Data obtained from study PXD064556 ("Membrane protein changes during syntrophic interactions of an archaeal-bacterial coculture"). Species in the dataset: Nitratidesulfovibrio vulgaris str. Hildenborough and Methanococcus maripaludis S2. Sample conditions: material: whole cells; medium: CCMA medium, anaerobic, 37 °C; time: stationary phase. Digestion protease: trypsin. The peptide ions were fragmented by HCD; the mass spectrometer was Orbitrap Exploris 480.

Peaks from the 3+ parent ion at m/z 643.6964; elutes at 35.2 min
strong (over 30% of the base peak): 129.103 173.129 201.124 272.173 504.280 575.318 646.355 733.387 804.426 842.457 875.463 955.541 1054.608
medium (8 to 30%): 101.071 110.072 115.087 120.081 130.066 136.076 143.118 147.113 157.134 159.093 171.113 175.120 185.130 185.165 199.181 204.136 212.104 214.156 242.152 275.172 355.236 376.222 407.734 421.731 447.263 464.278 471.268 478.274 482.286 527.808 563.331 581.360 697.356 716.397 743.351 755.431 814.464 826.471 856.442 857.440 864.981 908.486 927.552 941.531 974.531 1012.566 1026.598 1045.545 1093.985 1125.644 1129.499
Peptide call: ISIDRAWIVAASAAGATAGK [very high, 99%]
Chemical formula: C85H141N25O26; Theoretical neutral mass: 1928.0480 Da; Share of listed intensity explained: 64%; Backbone bonds with an ion: 15 of 19; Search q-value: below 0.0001; Protein: L-lactate permease (DVU_2285, Q729R4); Species: Nitratidesulfovibrio vulgaris
Marked peaks: y(1)-H2O (129.103), internal VA-CO (143.118), y(1) (147.113), immonium W (159.093), internal VA (171.113), a(2) (173.129), b(2) (201.124), y(2) (204.136), internal VAA (242.152), y(3) (275.172), internal IVAA (355.236), y(4) (376.222), b(7) 2+ (421.731), y(5) (447.263), b(8) 2+ (478.274), y(6) (504.280), b(9) 2+ (527.808), b(10) 2+ (563.331), y(7) (575.318), y(8) (646.355), y(9) (733.387), y(10) (804.426), a(7) (814.464), b(7) (842.457), y(18) 2+ (864.981), y(11) (875.463), y(19) 2+ (908.486), a(8) (927.552), b(8) (955.541), y(12) (974.531), b(9) (1054.608), b(10) (1125.644)